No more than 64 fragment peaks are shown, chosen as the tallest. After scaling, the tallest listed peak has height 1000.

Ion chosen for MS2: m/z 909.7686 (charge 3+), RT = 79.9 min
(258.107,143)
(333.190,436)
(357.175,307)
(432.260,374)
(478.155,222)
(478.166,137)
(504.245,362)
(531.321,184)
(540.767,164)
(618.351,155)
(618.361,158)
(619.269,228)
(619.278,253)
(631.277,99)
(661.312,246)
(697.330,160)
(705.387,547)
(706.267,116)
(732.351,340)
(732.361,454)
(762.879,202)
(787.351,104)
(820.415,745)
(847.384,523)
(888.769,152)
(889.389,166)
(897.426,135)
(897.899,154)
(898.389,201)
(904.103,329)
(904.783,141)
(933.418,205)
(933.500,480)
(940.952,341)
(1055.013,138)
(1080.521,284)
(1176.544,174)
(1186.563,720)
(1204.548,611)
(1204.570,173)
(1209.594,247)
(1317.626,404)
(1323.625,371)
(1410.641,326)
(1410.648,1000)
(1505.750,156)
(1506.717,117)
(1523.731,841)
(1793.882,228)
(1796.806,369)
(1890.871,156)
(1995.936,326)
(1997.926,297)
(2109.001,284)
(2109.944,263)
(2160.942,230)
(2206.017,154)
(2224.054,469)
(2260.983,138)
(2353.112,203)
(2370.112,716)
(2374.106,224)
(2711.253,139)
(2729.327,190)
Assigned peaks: 333.19 = y3 +SAR; 432.26 = y4 +V; 531.32 = y5 +V; 618.36 = y6 +S; 705.39 = y7 +S; 820.42 = y8 +D; 933.50 = y9 +L; 1080.52 = y10 +M[Oxidation]; 540.77 = y10(2+); 1323.63 = y12 +DQ; 1410.65 = y13 +S; 1523.73 = y14 +I; 1793.88 = y17 +GNV; 897.43 = y17(2+); 940.95 = y18(2+) +S; 1995.94 = y19 +D; 2109.00 = y20 +L; 1055.01 = y20(2+); 2224.05 = y21 +D; 258.11 = b3 +ADA; 357.18 = b4 +V; 504.25 = b5 +F; 619.27 = b6 +D; 732.36 = b7 +L; 847.38 = b8 +D; 1204.55 = b12; 1317.63 = b13 +I; 2109.94 = b20; 697.33 = y13-NH3(2+); 1505.75 = y14-H2O; 1506.72 = y14-NH3; 2206.02 = y21-H2O; 2353.11 = y22-H2O; 1890.87 = b18-NH3; 904.10 = prec-NH3(3+)
Interpretation: ADAVFDLDSGNVISDQM[Oxidation]LDSSVVSAR
Confidence: 0.99
Chemical formula: C113H183N31O45S
Calculated monoisotopic mass: 2726.2705 Da
Matched intensity: 64%
Residues the ladder does not order: A1-A3, G10-V12, D15-Q16, S24-R26

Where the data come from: Peptides were produced with trypsin as the protease. Acquisition instrument: timsTOF HT.